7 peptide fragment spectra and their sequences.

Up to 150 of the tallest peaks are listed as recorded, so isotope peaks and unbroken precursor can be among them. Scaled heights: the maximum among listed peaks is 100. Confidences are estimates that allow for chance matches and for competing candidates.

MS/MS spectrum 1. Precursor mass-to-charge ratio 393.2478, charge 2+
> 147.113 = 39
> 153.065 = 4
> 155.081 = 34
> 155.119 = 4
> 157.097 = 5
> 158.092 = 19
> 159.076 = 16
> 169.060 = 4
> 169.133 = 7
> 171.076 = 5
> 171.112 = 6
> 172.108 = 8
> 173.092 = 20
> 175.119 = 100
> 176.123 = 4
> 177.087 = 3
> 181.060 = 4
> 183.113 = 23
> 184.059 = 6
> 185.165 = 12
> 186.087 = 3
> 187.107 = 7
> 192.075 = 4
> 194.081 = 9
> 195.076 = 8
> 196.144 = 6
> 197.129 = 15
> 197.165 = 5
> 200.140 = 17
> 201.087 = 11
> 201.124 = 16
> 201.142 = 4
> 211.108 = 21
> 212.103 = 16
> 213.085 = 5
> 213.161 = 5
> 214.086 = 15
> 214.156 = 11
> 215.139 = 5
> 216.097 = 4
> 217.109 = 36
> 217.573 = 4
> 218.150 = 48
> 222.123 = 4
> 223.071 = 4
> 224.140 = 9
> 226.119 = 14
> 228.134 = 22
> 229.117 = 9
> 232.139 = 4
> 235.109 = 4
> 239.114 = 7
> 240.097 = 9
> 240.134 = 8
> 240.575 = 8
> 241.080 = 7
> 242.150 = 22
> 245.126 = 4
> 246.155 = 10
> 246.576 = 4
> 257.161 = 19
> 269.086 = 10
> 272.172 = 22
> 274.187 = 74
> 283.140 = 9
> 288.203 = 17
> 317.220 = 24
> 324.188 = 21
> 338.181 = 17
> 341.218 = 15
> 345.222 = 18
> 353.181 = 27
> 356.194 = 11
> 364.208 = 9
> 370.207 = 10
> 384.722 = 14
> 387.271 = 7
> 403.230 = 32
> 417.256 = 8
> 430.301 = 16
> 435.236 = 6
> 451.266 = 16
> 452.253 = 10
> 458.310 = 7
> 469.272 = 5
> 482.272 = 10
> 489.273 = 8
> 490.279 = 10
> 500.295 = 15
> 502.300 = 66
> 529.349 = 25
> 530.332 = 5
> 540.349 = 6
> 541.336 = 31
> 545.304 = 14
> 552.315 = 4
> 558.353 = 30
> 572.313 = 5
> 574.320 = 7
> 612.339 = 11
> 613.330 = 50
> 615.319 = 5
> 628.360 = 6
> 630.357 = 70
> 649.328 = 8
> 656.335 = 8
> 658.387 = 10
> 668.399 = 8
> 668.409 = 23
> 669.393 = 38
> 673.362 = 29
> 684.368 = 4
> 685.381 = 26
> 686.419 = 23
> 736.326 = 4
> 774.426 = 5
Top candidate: VQQLVAK, probability 99%
PTMs: none
Molecular formula: C35H64N10O10
Calculated monoisotopic mass: 784.4807 Da
Protein's organism: Homo sapiens
Order not shown by the fragments: none
Fragment assignments: 147.113 y1, 218.150 y2, 317.220 y3, 430.301 y4, 686.419 y6, 228.134 b2, 356.194 b3, 469.272 b4, 201.124 y2-17, 541.336 y5-17, 669.393 y6-17, 211.108 b2-17, 338.181 b3-18, 451.266 b4-18, 452.253 b4-17, 200.140 a2, 341.218 internal-QLV, 370.207 internal-QQL, 201.142 a2 iso1

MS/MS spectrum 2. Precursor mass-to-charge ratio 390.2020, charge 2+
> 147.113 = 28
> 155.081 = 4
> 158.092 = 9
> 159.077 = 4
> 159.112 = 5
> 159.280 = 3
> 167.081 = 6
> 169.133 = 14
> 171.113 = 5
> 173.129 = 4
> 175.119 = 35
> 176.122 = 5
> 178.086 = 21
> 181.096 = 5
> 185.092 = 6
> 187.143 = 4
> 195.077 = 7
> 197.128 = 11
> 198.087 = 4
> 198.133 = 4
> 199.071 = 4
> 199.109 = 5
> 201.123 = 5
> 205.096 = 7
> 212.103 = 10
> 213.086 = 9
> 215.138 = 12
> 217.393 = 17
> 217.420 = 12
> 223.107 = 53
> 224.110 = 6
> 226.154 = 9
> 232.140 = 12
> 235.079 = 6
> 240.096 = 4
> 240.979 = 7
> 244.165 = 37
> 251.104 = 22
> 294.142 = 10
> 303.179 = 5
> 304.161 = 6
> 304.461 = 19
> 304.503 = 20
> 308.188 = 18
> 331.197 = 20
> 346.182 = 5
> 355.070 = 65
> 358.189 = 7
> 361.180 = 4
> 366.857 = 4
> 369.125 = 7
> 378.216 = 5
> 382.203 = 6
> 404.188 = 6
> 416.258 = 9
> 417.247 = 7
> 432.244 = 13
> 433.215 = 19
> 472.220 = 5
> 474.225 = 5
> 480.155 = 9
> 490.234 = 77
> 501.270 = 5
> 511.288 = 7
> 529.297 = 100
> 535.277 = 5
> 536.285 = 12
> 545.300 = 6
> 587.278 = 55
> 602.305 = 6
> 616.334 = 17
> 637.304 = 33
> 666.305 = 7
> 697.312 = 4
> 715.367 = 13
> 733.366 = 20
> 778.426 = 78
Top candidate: YSPTSPK, probability 99%
PTMs: none
Molecular formula: C35H54N8O12
Calculated monoisotopic mass: 778.3861 Da
Protein's organism: Homo sapiens
Order not shown by the fragments: none
Fragment assignments: 147.113 y1, 244.165 y2, 331.197 y3, 432.244 y4, 529.297 y5, 616.334 y6, 251.104 b2, 226.154 y2-18, 511.288 y5-18, 223.107 a2, 224.110 a2 iso1

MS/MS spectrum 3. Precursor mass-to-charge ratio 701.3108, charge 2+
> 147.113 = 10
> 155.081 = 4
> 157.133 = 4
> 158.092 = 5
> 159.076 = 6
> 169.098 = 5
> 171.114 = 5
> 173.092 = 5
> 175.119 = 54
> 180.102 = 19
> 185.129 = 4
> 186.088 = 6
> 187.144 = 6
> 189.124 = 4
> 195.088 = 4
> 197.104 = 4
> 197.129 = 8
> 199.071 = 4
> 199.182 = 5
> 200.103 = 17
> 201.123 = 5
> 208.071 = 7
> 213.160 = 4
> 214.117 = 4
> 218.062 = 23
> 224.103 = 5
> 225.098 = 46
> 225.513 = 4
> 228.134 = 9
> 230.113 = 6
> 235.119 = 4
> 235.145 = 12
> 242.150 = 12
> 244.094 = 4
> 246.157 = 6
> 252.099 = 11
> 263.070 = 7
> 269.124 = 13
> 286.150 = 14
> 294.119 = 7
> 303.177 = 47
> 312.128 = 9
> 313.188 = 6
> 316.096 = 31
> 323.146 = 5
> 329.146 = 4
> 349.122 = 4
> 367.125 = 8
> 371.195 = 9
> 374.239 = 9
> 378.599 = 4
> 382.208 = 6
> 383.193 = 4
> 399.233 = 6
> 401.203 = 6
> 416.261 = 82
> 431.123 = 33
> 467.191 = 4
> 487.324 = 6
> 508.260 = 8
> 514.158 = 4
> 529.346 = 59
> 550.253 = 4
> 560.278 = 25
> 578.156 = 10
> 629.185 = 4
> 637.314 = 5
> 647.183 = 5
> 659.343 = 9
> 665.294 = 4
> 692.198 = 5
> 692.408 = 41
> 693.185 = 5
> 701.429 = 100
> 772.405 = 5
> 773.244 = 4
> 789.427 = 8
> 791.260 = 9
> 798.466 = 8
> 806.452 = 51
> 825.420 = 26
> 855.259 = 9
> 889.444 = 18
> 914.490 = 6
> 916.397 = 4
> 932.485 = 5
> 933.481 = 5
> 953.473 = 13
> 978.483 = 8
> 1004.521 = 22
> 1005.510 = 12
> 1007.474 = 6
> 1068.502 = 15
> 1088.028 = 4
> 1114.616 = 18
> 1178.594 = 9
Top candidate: EGM[Oxidation]DM[Oxidation]NYIIQR, probability 99%
PTMs: oxidation on M3 and oxidation on M5
Molecular formula: C57H92N16O21S2
Calculated monoisotopic mass: 1400.6064 Da
Protein's organism: Homo sapiens
Order not shown by the fragments: E1-M5
Fragment assignments: 175.119 y1, 303.177 y2, 416.261 y3, 529.346 y4, 692.408 y5, 806.452 y6, 158.092 y1-17, 286.150 y2-17, 399.233 y3-17, 789.427 y6-17, 1004.521 y8-64, 316.096 b3-18, 431.123 b4-18, 578.156 b5-18, 692.198 b6-18, 693.185 b6-17, 855.259 b7-18, 159.076 a2, 242.150 internal-IQ, 263.070 internal-M[Oxidation]D

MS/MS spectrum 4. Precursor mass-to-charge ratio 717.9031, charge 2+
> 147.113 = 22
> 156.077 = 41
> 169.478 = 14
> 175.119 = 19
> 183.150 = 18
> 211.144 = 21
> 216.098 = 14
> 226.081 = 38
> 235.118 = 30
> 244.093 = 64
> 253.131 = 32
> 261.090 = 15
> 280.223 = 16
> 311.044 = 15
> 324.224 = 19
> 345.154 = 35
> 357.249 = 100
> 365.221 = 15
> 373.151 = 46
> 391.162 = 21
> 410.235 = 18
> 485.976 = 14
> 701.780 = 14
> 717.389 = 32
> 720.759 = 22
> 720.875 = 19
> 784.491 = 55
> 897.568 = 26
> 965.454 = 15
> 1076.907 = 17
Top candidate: ENFFLGGVTLPLK, probability 99%
PTMs: none
Molecular formula: C69H107N15O18
Calculated monoisotopic mass: 1433.7919 Da
Protein's organism: Homo sapiens
Order not shown by the fragments: E1-N2, G6-L10, P11-L12
Fragment assignments: 147.113 y1, 357.249 y3, 784.491 y8, 897.568 y9, 244.093 b2, 391.162 b3, 226.081 b2-18, 373.151 b3-18, 216.098 a2, 183.150 internal-LP-28, 211.144 internal-LP

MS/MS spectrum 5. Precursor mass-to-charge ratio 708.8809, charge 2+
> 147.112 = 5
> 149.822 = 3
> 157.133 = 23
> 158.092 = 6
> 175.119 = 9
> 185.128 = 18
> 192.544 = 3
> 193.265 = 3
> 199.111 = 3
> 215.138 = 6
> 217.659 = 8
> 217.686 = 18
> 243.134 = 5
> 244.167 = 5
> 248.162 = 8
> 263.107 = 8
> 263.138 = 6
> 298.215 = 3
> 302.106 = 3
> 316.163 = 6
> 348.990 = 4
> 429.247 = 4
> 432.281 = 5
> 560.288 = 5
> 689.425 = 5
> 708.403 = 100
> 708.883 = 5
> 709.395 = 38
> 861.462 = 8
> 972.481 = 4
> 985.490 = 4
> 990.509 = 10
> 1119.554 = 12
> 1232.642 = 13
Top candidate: AIIEEGDKEIATK, probability 99%
PTMs: none
Molecular formula: C61H105N15O23
Calculated monoisotopic mass: 1415.7508 Da
Protein's organism: Homo sapiens
Order not shown by the fragments: A1-I2, G6-D7, K8-E9, I10-A11
Fragment assignments: 147.112 y1, 248.162 y2, 432.281 y4, 689.425 y6, 861.462 y8, 990.509 y9, 1119.554 y10, 560.288 y10^2, 1232.642 y11, 185.128 b2, 298.215 b3, 985.490 b9, 972.481 y9-18, 157.133 a2, 708.883 precursor^2, 215.138 internal-IE-28, 243.134 internal-IE

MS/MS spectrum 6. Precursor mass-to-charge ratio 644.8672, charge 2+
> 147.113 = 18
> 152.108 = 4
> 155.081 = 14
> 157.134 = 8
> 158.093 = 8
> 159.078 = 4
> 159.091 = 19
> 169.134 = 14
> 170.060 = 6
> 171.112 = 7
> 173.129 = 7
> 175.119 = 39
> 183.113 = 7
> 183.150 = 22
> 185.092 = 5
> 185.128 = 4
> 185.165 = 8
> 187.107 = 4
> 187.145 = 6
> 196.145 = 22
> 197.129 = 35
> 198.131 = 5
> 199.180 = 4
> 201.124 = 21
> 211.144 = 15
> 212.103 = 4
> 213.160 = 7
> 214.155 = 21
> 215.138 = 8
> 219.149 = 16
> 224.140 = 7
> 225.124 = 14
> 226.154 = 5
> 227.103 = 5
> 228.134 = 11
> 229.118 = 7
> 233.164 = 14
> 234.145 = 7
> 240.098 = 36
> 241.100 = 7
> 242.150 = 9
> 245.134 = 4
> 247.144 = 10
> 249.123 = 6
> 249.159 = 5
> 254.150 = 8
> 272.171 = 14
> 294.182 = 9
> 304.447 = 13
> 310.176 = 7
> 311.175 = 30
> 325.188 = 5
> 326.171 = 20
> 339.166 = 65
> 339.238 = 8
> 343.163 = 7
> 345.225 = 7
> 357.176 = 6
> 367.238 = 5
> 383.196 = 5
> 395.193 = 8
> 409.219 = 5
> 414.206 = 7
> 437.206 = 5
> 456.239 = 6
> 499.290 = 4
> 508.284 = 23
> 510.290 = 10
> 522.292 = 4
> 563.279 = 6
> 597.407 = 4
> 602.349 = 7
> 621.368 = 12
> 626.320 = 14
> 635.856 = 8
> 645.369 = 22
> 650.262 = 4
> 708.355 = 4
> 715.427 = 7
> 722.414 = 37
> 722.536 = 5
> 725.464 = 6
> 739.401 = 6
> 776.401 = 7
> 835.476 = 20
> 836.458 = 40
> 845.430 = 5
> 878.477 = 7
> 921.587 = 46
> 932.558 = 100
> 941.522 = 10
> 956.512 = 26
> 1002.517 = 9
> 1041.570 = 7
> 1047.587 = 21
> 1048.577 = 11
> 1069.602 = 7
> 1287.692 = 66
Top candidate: QLDPLTIYGIR, probability 99%
PTMs: none
Molecular formula: C59H97N15O17
Calculated monoisotopic mass: 1287.7187 Da
Protein's organism: Homo sapiens
Order not shown by the fragments: Q1-L2, P4-L5, G9-I10
Fragment assignments: 175.119 y1, 345.225 y3, 508.284 y4, 621.368 y5, 722.414 y6, 932.558 y8, 1047.587 y9, 242.150 b2, 357.176 b3, 158.093 y1-17, 224.140 b2-18, 225.124 b2-17, 339.166 b3-18, 437.206 b4-17, 214.155 a2, 635.856 precursor-18^2, 326.171 internal-LDP

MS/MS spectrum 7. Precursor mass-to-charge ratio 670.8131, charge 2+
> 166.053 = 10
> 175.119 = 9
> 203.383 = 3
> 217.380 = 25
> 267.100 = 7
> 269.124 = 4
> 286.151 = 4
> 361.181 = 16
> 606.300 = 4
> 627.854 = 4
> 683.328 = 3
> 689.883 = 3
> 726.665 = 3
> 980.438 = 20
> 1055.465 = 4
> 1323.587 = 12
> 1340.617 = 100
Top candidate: REPAEQPGDGER, probability 90%
PTMs: none
Molecular formula: C53H85N19O22
Calculated monoisotopic mass: 1339.6117 Da
Order not shown by the fragments: R1-E2, P3-D9, G10-E11
Fragment assignments: 175.119 y1, 361.181 y3, 1055.465 y10, 286.151 b2, 980.438 b9, 269.124 b2-17, 1340.617 precursor

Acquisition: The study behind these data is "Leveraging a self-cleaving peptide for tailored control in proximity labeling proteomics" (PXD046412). The sample derives from Homo sapiens. Enzyme: trypsin. MS/MS acquired on Q Exactive HF. Processing: isotope clusters collapsed and converted to charge 1; other peaks left as measured.